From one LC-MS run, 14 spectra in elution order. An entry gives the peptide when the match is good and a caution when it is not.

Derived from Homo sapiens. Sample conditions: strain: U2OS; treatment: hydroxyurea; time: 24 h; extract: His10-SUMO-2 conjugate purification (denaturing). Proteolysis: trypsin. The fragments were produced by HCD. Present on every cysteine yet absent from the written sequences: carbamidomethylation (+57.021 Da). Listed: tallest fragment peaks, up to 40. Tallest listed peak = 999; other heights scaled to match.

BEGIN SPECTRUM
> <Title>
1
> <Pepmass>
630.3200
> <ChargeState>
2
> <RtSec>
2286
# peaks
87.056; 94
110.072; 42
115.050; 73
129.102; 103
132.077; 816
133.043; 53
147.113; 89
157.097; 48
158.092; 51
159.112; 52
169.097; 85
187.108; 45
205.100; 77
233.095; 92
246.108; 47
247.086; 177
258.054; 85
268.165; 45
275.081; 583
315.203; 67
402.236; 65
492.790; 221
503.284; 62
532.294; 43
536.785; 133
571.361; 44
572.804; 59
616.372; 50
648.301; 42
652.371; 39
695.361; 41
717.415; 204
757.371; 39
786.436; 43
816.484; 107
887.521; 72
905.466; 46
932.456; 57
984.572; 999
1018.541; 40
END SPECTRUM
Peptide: NCPAVTLTSPAK picked at isotope +1 (medium); or N[Deamidated]CPAVTLTSPAK (very low)
The 1 Da shift has two readings: isotope or deamidation.
From protein: Transcription factor 20 (TCF20, Q9UGU0)
Fragment ions, taking the likeliest candidate: 147.11: y(1), 315.20: y(3), 402.24: y(4), 503.28: y(5), 616.37: y(6), 717.42: y(7), 816.48: y(8), 887.52: y(9), 984.57: y(10), 492.79: y(10)++, 572.80: y(11)++, 275.08: b(2), 129.10: y(1)-H2O, 258.05: b(2)-NH3, 87.06: a(1), 247.09: a(2), 169.10: internal PA, 268.17: internal PAV, 133.04: imm. C(cam)

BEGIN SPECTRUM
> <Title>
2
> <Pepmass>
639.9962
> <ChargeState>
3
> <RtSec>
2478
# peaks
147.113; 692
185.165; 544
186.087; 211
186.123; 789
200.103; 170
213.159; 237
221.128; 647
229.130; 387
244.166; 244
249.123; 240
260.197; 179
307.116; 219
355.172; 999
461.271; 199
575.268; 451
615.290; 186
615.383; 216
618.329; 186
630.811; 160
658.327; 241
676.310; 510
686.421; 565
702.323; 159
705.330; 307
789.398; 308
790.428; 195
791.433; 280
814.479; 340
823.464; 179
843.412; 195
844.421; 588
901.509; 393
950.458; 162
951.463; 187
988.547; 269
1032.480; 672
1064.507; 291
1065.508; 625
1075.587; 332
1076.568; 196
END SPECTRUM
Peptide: [Carbamyl]-GKPGFQGQSSSQAQQVIK (high)
Theoretical neutral mass: 1916.9704 Da | Precursor mass error: -1.9 ppm | From protein: Zinc finger and BTB domain-containing protein 21 (ZBTB21, Q9ULJ3) | Residues whose order the peaks leave open: G1-K2, P3-Q6, G7-Q8, Q15-V16
Fragment ions: 147.11: y(1), 260.20: y(2), 244.17: y(4)++, 615.38: y(5), 686.42: y(6), 814.48: y(7), 901.51: y(8), 988.55: y(9), 229.13: b(2), 658.33: b(6), 843.41: b(8), 615.29: internal PGFQGQ

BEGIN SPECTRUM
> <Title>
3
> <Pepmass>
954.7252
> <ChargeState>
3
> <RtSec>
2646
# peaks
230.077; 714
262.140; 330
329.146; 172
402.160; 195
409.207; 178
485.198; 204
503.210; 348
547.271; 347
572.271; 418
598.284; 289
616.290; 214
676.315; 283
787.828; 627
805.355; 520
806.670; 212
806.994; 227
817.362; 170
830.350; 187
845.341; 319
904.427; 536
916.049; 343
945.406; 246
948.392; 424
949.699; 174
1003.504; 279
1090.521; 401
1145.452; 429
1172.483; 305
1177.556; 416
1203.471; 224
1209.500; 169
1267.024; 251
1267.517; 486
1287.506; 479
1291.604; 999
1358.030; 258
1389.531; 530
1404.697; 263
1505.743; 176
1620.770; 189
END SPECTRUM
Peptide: DNVDAQEREDDGKGEEEEEDYFDK picked at isotope +1 (fairly high)
Theoretical neutral mass: 2860.1431 Da | From protein: Zinc finger protein 106 (ZNF106, Q9H2Y7) | Residues whose order the peaks leave open: A5-D10, G12-K13, G14-E15, E16-D20
Fragment ions: 262.14: y(2), 409.21: y(3), 572.27: y(4), 1203.47: y(9), 1389.53: y(11), 787.83: y(13)++, 845.34: y(14)++, 1209.50: y(20)++, 1267.02: y(21)++, 916.05: y(23)+++, 230.08: b(2), 329.15: b(3), 1172.48: b(10), 1287.51: b(11), 1145.45: b(20)++, 1358.03: b(23)++, 948.39: precursor-H2O+++, 1267.52: y(21)++ isotope

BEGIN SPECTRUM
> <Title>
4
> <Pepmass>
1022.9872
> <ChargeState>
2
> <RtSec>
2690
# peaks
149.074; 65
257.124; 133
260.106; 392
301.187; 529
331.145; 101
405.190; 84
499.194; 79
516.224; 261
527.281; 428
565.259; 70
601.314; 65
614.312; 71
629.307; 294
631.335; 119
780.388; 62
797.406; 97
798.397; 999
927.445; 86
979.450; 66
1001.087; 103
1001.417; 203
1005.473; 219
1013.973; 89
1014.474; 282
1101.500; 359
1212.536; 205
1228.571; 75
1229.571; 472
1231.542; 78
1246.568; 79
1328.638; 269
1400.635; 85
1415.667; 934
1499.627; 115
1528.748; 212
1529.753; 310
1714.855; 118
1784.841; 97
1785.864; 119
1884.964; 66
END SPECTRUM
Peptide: MQAGQISVQSSEPSSPEPGK picked at isotope +1 (fairly high)
Theoretical neutral mass: 2042.9579 Da | From protein: Zinc finger E-box-binding homeobox 1 (ZEB1, P37275) | Residues whose order the peaks leave open: M1-Q2, G4-Q5, P13-S14, P16-E17, P18-K20
Fragment ions: 301.19: y(3), 527.28: y(5), 614.31: y(6), 798.40: y(8), 927.45: y(9), 1014.47: y(10), 1101.50: y(11), 1229.57: y(12), 1328.64: y(13), 1415.67: y(14), 1528.75: y(15), 1784.84: y(18), 260.11: b(2), 331.15: b(3), 516.22: b(5), 629.31: b(6), 1246.57: b(12), 780.39: y(8)-H2O, 1212.54: y(12)-NH3, 499.19: b(5)-NH3, 797.41: b(8)-H2O, 1228.57: b(12)-H2O, 601.31: a(6), 1013.97: precursor-NH3++, 257.12: internal QAG, 1529.75: y(15) isotope

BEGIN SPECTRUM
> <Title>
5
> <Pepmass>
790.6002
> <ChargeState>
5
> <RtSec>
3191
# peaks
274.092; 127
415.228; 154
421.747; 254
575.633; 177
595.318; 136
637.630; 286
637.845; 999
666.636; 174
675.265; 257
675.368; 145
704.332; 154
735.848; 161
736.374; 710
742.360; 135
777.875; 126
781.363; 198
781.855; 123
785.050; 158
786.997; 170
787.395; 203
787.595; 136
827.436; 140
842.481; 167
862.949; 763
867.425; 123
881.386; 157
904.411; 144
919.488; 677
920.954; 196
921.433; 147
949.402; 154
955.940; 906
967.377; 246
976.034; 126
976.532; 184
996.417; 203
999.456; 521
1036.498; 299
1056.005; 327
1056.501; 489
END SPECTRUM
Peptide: RKPSASSKPSLVGDGEGAILSPSQKPHICDHCSAAFR picked at isotope +1 (low)
Fragment ions: 955.94: y(16)++, 637.63: y(16)+++, 999.46: y(17)++, 666.64: y(17)+++, 1056.01: y(18)++, 704.33: y(18)+++, 842.48: b(8), 421.75: b(8)++, 827.44: b(17)++, 862.95: b(18)++, 575.63: b(18)+++, 919.49: b(19)++, 976.03: b(20)++, 787.00: precursor-NH3^5, 976.53: b(20)++ isotope, 1056.50: y(18)++ isotope

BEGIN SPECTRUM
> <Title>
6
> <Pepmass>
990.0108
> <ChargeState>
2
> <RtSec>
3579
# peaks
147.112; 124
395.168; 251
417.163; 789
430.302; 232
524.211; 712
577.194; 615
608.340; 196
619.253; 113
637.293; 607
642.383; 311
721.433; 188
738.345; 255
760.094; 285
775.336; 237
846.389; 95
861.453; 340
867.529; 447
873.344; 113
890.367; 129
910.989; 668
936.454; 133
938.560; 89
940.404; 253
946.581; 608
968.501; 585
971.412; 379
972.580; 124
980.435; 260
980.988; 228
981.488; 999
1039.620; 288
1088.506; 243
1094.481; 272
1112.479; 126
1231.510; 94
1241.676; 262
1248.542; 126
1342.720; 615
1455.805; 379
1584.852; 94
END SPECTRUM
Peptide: [Carbamyl]-DVHEITSDTAPKPDAVLK (high)
Theoretical neutral mass: 1978.0007 Da | Precursor mass error: +3.2 ppm | From protein: AT-rich interactive domain-containing protein 4B (ARID4B, Q4LE39) | Residues whose order the peaks leave open: S7-D8, P11-K12, P13-D14, A15-L17
Fragment ions: 147.11: y(1), 430.30: y(4), 642.38: y(6), 867.53: y(8), 938.56: y(9), 1039.62: y(10), 1241.68: y(12), 1342.72: y(13), 1455.81: y(14), 1584.85: y(15), 861.45: y(16)++, 910.99: y(17)++, 395.17: b(3), 524.21: b(4), 637.29: b(5), 738.35: b(6), 940.40: b(8), 1112.48: b(10), 1094.48: b(10)-H2O, 981.49: precursor-NH3++, 608.34: internal PKPDAV

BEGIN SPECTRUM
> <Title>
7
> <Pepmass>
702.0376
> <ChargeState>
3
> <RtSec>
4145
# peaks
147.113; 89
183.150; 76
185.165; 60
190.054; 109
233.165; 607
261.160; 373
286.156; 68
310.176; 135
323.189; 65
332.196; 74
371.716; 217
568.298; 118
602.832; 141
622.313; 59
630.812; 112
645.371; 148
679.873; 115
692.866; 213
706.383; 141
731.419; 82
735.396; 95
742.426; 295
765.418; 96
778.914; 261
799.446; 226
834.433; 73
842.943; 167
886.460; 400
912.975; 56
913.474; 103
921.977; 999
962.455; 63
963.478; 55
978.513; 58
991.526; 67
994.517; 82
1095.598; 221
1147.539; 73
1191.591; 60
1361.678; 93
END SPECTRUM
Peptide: FLASQSADRGASLGPPPYLR picked at isotope +1 (fairly high)
Theoretical neutral mass: 2102.0909 Da | From protein: Autism susceptibility gene 2 protein (AUTS2, Q8WXX7) | Residues whose order the peaks leave open: A7-L13, P16-R20
Fragment ions: 645.37: y(5), 323.19: y(5)++, 742.43: y(6), 371.72: y(6)++, 799.45: y(7), 735.40: y(14)++, 778.91: y(15)++, 842.94: y(16)++, 886.46: y(17)++, 921.98: y(18)++, 978.51: y(19)++, 261.16: b(2), 332.20: b(3), 1361.68: b(14), 834.43: y(16)-NH3++, 912.98: y(18)-H2O++, 233.17: a(2), 913.47: y(18)-H2O++ isotope

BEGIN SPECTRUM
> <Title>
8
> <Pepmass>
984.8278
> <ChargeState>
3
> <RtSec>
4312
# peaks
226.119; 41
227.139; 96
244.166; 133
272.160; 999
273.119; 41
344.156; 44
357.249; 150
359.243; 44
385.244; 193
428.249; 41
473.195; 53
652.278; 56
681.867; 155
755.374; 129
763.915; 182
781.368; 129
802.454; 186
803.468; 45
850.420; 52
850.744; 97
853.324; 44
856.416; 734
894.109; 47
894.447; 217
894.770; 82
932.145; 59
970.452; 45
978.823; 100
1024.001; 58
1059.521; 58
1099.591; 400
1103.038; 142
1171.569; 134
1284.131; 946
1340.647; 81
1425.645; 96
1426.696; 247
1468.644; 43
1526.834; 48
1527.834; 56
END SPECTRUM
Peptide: SALIPQHSAGCDSTPTTKPQWSLELAR picked at isotope +1 (fairly high)
Theoretical neutral mass: 2950.4607 Da | From protein: Transcription initiation factor TFIID subunit 2 (TAF2, Q6P1X5) | Residues whose order the peaks leave open: S1-L3, P5-Q6, G10-T14, P15-K18, P19-E24, L25-R27
Fragment ions: 359.24: y(3), 1099.59: y(9), 1526.83: y(13), 763.92: y(13)++, 1024.00: y(18)++, 1059.52: y(19)++, 1103.04: y(20)++, 1171.57: y(21)++, 1284.13: y(23)++, 1340.65: y(24)++, 894.11: y(24)+++, 272.16: b(3), 385.24: b(4), 1425.65: b(14), 244.17: a(3), 357.25: a(4), 978.82: precursor-NH3+++, 226.12: internal PQ, 428.25: internal PTTK, 894.45: y(24)+++ isotope, 1527.83: y(13) isotope

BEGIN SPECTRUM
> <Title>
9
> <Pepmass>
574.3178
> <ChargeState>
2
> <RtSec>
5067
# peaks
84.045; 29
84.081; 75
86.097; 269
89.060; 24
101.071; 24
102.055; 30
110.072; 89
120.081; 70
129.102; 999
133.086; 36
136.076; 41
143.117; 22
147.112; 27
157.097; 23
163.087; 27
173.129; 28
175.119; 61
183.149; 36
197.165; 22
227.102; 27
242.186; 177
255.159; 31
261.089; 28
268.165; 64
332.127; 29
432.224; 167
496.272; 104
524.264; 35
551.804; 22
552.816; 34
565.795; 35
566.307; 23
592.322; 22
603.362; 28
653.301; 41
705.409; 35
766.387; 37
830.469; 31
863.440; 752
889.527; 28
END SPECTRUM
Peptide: [Carbamyl]-LKPLEYWR (high)
Theoretical neutral mass: 1146.6186 Da | Precursor mass error: +2.1 ppm | From protein: Centromere protein C (CENPC, Q03188) | Residues whose order the peaks leave open: Y6-W7
Fragment ions: 175.12: y(1), 524.26: y(3), 653.30: y(4), 766.39: y(5), 863.44: y(6), 432.22: y(6)++, 496.27: y(7)++, 157.10: b(1), 268.17: b(2)-NH3, 129.10: a(1), 84.05: imm. E-H2O, 84.08: imm. K-NH3, 86.10: imm. L/I, 102.06: imm. E, 136.08: imm. Y

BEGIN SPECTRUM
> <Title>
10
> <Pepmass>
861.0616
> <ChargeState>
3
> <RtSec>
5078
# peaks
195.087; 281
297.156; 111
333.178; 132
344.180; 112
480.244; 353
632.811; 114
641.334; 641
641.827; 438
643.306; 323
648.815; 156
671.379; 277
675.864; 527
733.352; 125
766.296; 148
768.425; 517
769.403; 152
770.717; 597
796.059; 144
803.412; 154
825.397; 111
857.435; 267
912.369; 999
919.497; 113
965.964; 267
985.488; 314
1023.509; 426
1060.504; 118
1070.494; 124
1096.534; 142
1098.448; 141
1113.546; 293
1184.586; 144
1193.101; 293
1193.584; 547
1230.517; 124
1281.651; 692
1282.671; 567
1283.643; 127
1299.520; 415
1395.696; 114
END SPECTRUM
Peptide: DHEDSSLQWSNPAQQTLYFGEK picked at isotope +1 (fairly high)
Theoretical neutral mass: 2579.1565 Da | From protein: Cell adhesion molecule 3 (CADM3, Q8N126) | Residues whose order the peaks leave open: D1-Q8, T16-L17, G20-K22
Fragment ions: 333.18: y(3), 480.24: y(4), 643.31: y(5), 857.44: y(7), 985.49: y(8), 1113.55: y(9), 1184.59: y(10), 1281.65: y(11), 641.33: y(11)++, 1395.70: y(12), 912.37: b(8), 1098.45: b(9), 1299.52: b(11), 1096.53: y(9)-NH3, 632.81: y(11)-NH3++, 733.35: y(13)-NH3++, 766.30: b(7)-H2O, 297.16: internal PAQ

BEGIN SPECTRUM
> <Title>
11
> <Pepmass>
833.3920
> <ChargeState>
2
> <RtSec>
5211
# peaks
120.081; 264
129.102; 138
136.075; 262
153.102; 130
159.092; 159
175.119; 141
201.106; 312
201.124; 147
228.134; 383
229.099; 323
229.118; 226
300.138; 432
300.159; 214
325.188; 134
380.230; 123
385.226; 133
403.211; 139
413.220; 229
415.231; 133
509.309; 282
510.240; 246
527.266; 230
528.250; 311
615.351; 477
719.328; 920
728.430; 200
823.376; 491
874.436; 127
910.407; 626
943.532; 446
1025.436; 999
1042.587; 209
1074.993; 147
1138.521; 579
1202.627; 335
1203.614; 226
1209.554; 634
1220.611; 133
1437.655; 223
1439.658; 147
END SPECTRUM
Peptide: LNPMAIDSPAMDFSR picked at isotope +1 (fairly high)
Theoretical neutral mass: 1663.7698 Da | From protein: B-cell lymphoma/leukemia 11B (BCL11B, Q9C0K0) | Residues whose order the peaks leave open: L1-N2, P9-S14
Fragment ions: 175.12: y(1), 823.38: y(7), 910.41: y(8), 1025.44: y(9), 1138.52: y(10), 1209.55: y(11), 1437.66: y(13), 719.33: y(13)++, 228.13: b(2), 325.19: b(3), 527.27: b(5), 510.24: b(5)-NH3, 201.11: internal PM-CO, 201.12: internal ID-CO, 229.10: internal PM, 229.12: internal ID, 300.14: internal PMA, 413.22: internal PMAI, 528.25: internal PMAID, 120.08: imm. F

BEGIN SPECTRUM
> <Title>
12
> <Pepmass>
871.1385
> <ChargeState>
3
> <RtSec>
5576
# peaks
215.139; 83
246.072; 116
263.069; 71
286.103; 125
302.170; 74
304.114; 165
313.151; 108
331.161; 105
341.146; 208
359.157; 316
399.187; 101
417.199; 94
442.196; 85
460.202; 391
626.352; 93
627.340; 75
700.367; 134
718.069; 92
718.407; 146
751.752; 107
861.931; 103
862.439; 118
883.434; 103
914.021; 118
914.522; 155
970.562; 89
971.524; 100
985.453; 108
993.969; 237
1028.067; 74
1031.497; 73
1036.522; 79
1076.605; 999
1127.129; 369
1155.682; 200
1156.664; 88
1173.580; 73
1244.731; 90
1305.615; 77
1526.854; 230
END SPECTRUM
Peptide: [Carbamyl]-DSITPDIATKPGQPLFLDSISPKK (fairly high)
Theoretical neutral mass: 2610.3905 Da | Precursor mass error: +1.2 ppm | From protein: Zinc finger protein 800 (ZNF800, Q2TB10) | Residues whose order the peaks leave open: D1-S2, A8-K10, P11-Q13, P14-K24
Fragment ions: 1244.73: y(11), 1526.85: y(14), 914.02: y(17)++, 970.56: y(18)++, 1028.07: y(19)++, 1076.61: y(20)++, 1127.13: y(21)++, 751.75: y(21)+++, 246.07: b(2), 359.16: b(3), 460.20: b(4), 341.15: b(3)-H2O, 442.20: b(4)-H2O, 331.16: a(3), 215.14: internal IT, 302.17: internal SIT, 626.35: internal PDIATK, 914.52: y(17)++ isotope

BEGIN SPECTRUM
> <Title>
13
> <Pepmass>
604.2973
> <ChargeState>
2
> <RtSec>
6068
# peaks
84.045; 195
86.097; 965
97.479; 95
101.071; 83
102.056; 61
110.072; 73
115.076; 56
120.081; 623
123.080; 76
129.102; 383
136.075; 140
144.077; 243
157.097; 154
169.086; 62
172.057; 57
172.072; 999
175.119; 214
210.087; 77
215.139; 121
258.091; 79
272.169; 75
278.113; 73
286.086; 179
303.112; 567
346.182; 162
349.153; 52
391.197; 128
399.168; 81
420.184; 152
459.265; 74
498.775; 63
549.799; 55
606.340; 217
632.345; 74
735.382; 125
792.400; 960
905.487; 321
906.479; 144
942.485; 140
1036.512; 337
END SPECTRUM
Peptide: [Carbamyl]-QMIGEFLGNR (high)
Theoretical neutral mass: 1206.5815 Da | Precursor mass error: -1.2 ppm | Residues whose order the peaks leave open: G8-N9
Fragment ions: 175.12: y(1), 346.18: y(3), 459.27: y(4), 606.34: y(5), 735.38: y(6), 792.40: y(7), 905.49: y(8), 1036.51: y(9), 172.07: b(1), 303.11: b(2), 286.09: b(2)-NH3, 399.17: b(3)-NH3, 144.08: a(1), 84.05: imm. E-H2O, 86.10: imm. L/I, 101.07: imm. Q, 102.06: imm. E, 120.08: imm. F

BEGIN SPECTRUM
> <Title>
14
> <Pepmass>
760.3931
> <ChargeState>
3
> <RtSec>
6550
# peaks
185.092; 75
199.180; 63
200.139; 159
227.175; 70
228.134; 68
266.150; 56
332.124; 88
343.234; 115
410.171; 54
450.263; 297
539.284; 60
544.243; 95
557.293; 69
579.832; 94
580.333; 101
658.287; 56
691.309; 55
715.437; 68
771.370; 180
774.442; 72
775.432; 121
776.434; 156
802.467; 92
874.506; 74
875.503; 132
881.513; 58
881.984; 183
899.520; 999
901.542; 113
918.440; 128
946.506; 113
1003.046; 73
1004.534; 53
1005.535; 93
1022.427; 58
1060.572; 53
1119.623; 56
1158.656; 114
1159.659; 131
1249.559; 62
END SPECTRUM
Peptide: NLPM[Oxidation]DAIFFDSIPSGTLTPVK (fairly high)
Theoretical neutral mass: 2278.1555 Da | Precursor mass error: +0.9 ppm | From protein: Mis18-binding protein 1 (MIS18BP1, Q6P0N0) | Residues whose order the peaks leave open: N1-L2, P3-A6, F9-I12, G15-T18, P19-K21
Fragment ions: 343.23: y(3), 715.44: y(7), 802.47: y(8), 899.52: y(9), 450.26: y(9)++, 228.13: b(2), 658.29: b(6), 771.37: b(7), 918.44: b(8), 881.51: y(9)-H2O, 1249.56: b(11)-H2O, 200.14: a(2), 185.09: internal PS, 410.17: internal FFD, 544.24: internal PM[Oxidation]DAI, 557.29: internal PSGTLT, 691.31: internal PM[Oxidation]DAIF